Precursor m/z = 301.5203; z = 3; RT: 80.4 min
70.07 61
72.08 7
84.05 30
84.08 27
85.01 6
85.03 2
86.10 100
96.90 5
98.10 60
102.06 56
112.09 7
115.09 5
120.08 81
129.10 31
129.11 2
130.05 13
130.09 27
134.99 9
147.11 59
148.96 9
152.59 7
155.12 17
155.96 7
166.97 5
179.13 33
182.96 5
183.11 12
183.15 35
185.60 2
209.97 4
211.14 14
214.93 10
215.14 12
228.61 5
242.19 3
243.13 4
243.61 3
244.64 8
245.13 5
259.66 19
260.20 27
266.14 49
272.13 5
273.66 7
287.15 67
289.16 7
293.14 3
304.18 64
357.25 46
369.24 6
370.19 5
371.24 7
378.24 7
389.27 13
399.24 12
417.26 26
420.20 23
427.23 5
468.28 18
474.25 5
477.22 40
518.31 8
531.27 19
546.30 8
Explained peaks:
| m/z | ion |
|---|---|
| 147.11 | y1+ +K |
| 260.20 | y2+ +L |
| 357.25 | y3+ +P |
| 179.13 | y3++ |
| 378.24 | y6++ +RLE |
| 304.18 | b2+ +FR |
| 152.59 | b2++ |
| 417.26 | b3+ +L |
| 546.30 | b4+ +E |
| 273.66 | b4++ |
| 129.10 | y1-H2O+ |
| 130.09 | y1-NH3+ |
| 242.19 | y2-H2O+ |
| 468.28 | y4-H2O+ |
| 369.24 | y6-H2O++ |
| 287.15 | b2-NH3+ |
| 389.27 | a3+ |
| 518.31 | a4+ |
| 183.15 | int PL-CO |
| 211.14 | int PL |
| 215.14 | int LE-CO |
| 243.13 | int LE |
| 399.24 | int RLE |
| 70.07 | P immonium |
| 84.05 | E-H2O immonium |
| 84.08 | K-NH3 immonium |
| 86.10 | L/I immonium |
| 102.06 | E immonium |
| 112.09 | R-NH3 immonium |
| 120.08 | F immonium |
Assignment: FRLEPLK
Assignment confidence: 0.99
Close rivals: none
PTMs: none
Molecular formula: C43H71N11O10
Calculated mass: 901.5385 Da
Matched intensity: 70%
Cleavages seen: 6 of 6
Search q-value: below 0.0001
Protein match: Apolipoprotein B-100 (Apob, E9Q414)
Neutral mass: 901.539 Da
Stretches of unproven order: none

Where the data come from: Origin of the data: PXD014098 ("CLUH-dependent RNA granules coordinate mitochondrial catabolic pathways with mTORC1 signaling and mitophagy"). This sample is of Mus musculus origin. Protein digestion was performed with trypsin. Acquisition: HCD on Q Exactive.